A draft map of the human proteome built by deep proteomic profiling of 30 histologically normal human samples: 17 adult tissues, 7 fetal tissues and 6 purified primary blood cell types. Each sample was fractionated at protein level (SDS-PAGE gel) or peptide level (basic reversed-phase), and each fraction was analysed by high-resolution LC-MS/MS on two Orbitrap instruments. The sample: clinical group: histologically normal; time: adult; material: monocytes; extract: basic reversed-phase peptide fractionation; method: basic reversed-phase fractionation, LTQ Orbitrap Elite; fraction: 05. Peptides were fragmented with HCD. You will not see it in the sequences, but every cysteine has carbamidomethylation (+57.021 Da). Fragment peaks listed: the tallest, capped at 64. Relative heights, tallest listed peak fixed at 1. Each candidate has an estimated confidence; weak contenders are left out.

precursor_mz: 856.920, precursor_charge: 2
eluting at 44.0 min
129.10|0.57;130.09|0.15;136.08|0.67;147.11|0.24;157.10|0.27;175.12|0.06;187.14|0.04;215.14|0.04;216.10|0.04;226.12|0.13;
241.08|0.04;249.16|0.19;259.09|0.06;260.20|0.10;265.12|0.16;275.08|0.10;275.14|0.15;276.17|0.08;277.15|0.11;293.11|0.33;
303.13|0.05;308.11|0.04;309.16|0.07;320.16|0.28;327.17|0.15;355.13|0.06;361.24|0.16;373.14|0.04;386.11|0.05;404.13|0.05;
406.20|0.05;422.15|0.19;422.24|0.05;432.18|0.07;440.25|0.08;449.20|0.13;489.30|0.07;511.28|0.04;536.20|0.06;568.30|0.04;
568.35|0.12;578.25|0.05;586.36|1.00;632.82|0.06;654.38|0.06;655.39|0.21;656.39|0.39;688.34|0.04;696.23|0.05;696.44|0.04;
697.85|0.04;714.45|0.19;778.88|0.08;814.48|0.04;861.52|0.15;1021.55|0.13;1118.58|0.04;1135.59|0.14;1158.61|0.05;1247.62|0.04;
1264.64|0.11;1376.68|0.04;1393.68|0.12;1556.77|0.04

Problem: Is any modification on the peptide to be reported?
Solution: Affirmative: carbamylation on the N-terminus.

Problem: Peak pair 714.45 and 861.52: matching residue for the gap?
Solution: Difference 147.07, in line with phenylalanine (F) (residue mass 147.07).

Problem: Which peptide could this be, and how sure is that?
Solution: [Carbamyl]-IYEENCFKPQTIK (99%)

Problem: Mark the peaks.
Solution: 147.11 -> y1, 260.20 -> y2, 361.24 -> y3, 489.30 -> y4, 586.36 -> y5, 714.45 -> y6, 861.52 -> y7, 1021.55 -> y8, 511.28 -> y8^2+, 1135.59 -> y9, 568.30 -> y9^2+, 1264.64 -> y10, 632.82 -> y10^2+, 1393.68 -> y11, 778.88 -> y12^2+, 157.10 -> b1, 320.16 -> b2, 449.20 -> b3, 578.25 -> b4, 130.09 -> y1-17, 568.35 -> y5-18, 696.44 -> y6-18, 1247.62 -> y10-17, 688.34 -> y11-18^2+, 129.10 -> a1, 187.14 -> internal TI-28, 215.14 -> internal TI, 226.12 -> internal PQ, 241.08 -> internal EE-18, 259.09 -> internal EE, 265.12 -> internal YE-28, 275.08 -> internal NC, 276.17 -> internal FK, 293.11 -> internal YE, 308.11 -> internal CF, 309.16 -> internal PQT-18, 327.17 -> internal PQT, 355.13 -> internal EEN-18, 373.14 -> internal EEN, 386.11 -> internal ENC-18, 404.13 -> internal ENC, 422.15 -> internal YEE, 440.25 -> internal PQTI, 536.20 -> internal YEEN, 136.08 -> immonium Y

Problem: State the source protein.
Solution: ERO1-like protein alpha (ERO1A, Q96HE7), residues 203 to 215.

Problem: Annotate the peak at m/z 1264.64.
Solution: The ion y10 gives the peak at m/z 1264.64; it corresponds to the last 10 residues (ENCFKPQTIK), charge 1+.

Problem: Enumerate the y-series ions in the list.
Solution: y1, y2, y3, y4, y5, y6, y7, y8, y9, y10, y11 and y12.

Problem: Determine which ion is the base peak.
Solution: The ion observed at m/z 586.36 is y5. It represents the last 5 residues (PQTIK), charge 1+.